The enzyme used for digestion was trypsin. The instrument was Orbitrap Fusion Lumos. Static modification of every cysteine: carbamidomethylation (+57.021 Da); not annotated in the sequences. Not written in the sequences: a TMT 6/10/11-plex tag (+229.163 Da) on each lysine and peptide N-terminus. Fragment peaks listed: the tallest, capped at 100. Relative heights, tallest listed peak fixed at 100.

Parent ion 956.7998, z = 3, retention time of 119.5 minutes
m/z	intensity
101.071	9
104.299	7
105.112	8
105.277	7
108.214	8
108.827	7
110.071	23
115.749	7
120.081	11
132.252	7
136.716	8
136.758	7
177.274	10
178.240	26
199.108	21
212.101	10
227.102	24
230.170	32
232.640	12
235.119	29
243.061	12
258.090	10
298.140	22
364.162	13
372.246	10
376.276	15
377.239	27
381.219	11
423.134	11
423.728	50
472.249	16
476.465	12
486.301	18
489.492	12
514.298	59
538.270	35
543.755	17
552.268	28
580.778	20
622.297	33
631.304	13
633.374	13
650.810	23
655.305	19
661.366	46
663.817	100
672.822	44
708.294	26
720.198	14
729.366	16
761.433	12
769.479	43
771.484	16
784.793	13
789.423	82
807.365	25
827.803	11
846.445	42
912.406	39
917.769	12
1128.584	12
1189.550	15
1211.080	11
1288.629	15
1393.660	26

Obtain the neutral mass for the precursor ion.
2867.378 Da, where the mass equals 3 times (m/z − 1.00728).

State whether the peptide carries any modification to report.
No, none to report.

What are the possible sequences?
1. FHFQGPCGTTLPEALAPHETENVS (99%)

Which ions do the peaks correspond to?
101.071 [Q immonium], 110.071 [H immonium], 120.081 [F immonium], 199.108 [int PE-CO], 227.102 [int PE], 230.170 [whole tag], 235.119 [int PH], 258.090 [int PC], 298.140 [int PEA], 364.162 [int PHE], 377.239 [b1], 423.728 [b5++], 472.249 [b6++], 486.301 [a2], 514.298 [b2], 543.755 [b7-NH3++], 552.268 [b7++], 580.778 [b8++], 622.297 [b9-H2O++], 631.304 [b9++], 633.374 [a3], 661.366 [b3], 672.822 [b10-H2O++], 708.294 [int PHETEN], 729.366 [b11-H2O++], 761.433 [a4], 789.423 [b4], 846.445 [b5], 912.406 [y8], 1393.660 [y13]

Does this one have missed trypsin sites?
Missed sites: 0.